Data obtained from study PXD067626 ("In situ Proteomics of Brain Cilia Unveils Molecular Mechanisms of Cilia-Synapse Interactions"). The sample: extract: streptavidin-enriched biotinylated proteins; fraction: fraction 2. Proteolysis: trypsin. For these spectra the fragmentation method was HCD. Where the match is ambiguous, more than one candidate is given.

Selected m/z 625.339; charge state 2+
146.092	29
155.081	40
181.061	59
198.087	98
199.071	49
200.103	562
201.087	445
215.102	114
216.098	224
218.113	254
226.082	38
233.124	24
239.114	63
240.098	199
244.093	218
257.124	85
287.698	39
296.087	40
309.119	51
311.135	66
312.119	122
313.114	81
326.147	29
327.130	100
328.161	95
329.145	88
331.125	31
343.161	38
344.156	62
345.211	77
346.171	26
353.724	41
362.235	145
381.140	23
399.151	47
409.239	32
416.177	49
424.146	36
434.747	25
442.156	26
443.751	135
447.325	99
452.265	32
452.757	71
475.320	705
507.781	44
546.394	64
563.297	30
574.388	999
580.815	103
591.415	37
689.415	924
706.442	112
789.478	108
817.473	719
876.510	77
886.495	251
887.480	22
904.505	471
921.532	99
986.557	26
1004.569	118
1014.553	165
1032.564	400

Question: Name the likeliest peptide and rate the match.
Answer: [+304.2071]-GIVDQSQQA (99%)

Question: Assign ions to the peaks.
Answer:
198.09,internal QS-H2O
200.10,y2-H2O
201.09,y2-NH3
215.10,internal VD
216.10,internal QS
218.11,y2
244.09,internal DQ
257.12,internal QQ
313.11,internal DQS-H2O
326.15,internal QSQ-H2O
328.16,y3-H2O
329.15,y3-NH3
331.13,internal DQS
343.16,internal VDQ
344.16,internal QSQ
346.17,y3
362.24,b1
416.18,y4-NH3
447.33,a2
475.32,b2
546.39,a3
574.39,b3
689.42,b4
789.48,a5
817.47,b5
876.51,a6
886.50,b6-H2O
887.48,b6-NH3
904.51,b6
1004.57,a7
1014.55,b7-H2O
1032.56,b7

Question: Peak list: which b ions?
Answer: b1, b2, b3, b4, b5, b6 and b7.

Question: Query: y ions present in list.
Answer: y2 and y3.

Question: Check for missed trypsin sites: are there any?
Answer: No.